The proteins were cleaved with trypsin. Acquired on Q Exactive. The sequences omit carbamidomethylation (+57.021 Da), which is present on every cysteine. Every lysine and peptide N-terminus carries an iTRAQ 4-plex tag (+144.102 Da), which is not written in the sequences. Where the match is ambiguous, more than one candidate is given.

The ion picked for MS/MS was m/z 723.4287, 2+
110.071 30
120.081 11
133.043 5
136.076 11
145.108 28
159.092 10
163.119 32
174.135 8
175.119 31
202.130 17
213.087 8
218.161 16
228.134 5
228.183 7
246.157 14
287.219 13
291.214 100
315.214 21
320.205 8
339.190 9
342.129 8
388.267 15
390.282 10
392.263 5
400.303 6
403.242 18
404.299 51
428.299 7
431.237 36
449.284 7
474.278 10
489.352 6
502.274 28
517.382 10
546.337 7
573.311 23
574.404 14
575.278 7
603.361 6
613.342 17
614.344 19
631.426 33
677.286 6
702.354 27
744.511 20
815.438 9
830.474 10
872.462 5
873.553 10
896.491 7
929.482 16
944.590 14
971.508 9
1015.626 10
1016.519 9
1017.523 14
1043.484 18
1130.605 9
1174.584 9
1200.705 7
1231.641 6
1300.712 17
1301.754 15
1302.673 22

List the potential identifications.
TGQAAELGGLLK
ID confidence: almost certain

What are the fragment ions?
291.214 (y1) | 404.299 (y2) | 517.382 (y3) | 574.404 (y4) | 631.426 (y5) | 744.511 (y6) | 873.553 (y7) | 944.590 (y8) | 1015.626 (y9) | 1200.705 (y11) | 246.157 (b1) | 431.237 (b3) | 502.274 (b4) | 573.311 (b5) | 702.354 (b6) | 815.438 (b7) | 872.462 (b8) | 929.482 (b9) | 218.161 (a1) | 403.242 (a3) | 474.278 (a4) | 228.134 (int(LGG)) | 145.108 (whole tag)

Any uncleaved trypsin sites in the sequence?
It has none.

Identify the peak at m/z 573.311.
m/z 573.311 is labelled b5, which refers to the first 5 residues (TGQAA), charge 1+.

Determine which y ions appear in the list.
y1, y2, y3, y4, y5, y6, y7, y8, y9 and y11.

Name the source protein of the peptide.
26S proteasome non-ATPase regulatory subunit 11 (Psmd11, Q8BG32), residues 60 to 71.